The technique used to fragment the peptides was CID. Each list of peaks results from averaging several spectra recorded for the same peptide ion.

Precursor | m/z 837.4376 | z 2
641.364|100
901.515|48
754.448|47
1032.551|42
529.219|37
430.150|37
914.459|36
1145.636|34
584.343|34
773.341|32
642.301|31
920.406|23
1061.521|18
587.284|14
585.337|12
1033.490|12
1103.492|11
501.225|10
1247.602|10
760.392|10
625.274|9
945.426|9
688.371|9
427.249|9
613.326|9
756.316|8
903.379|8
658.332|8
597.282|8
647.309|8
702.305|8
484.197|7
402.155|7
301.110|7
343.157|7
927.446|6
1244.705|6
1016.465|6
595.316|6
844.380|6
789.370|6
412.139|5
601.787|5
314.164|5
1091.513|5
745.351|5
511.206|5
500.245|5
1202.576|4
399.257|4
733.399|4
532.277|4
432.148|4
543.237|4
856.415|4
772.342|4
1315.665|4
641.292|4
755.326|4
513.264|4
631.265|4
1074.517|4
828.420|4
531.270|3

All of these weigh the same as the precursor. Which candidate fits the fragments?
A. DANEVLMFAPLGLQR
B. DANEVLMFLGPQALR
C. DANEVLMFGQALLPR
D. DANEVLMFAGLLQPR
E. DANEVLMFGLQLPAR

Candidate B: DANEVLMFLGPQALR.

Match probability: 99%
Fragment matches: 301.110 = b3; 343.157 = int. NEV; 402.155 = a4; 412.139 = b4-H2O; 430.150 = b4; 501.225 = a5; 511.206 = b5-H2O; 529.219 = b5; 584.343 = y5; 585.337 = y5 13C; 625.274 = b6-NH3; 641.364 = y6; 642.301 = b6; 745.351 = a7; 754.448 = y7; 755.326 = b7-H2O; 756.316 = b7-NH3; 773.341 = b7; 828.420 = prec-H2O^2; 901.515 = y8; 903.379 = b8-NH3; 920.406 = b8; 1016.465 = b9-NH3; 1032.551 = y9; 1033.490 = b9; 1145.636 = y10; 1244.705 = y11